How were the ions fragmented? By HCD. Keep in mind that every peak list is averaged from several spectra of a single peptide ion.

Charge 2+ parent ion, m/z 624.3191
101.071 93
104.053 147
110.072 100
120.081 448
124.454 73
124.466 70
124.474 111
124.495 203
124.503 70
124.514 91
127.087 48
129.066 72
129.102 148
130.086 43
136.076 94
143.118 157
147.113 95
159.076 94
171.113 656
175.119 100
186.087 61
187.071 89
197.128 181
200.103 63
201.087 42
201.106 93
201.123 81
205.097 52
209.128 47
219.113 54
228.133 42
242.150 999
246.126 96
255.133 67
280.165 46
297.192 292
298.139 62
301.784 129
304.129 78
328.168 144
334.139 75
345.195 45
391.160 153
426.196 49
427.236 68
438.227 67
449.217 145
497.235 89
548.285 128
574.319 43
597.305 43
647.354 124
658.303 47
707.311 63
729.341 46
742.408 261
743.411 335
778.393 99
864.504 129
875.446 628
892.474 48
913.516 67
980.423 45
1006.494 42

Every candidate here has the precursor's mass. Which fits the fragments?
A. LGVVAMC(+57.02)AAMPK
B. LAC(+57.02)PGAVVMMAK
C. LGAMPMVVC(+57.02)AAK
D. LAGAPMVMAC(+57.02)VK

Answer: C, LGAMPMVVC(+57.02)AAK.

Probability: 0.99
Peak identities:
* 147.113 = y1
* 449.217 = y4
* 548.285 = y5
* 647.354 = y6
* 778.393 = y7
* 875.446 = y8
* 438.227 = y8++
* 1006.494 = y9
* 171.113 = b2
* 242.150 = b3
* 129.102 = y1-H2O
* 130.086 = y1-NH3
* 201.123 = y2-NH3
* 143.118 = a2
* 101.071 = int GA-CO
* 129.066 = int GA
* 328.168 = int PMV
* 427.236 = int PMVV
* 658.303 = int PMVVC(+57.02)A
* 104.053 = immonium M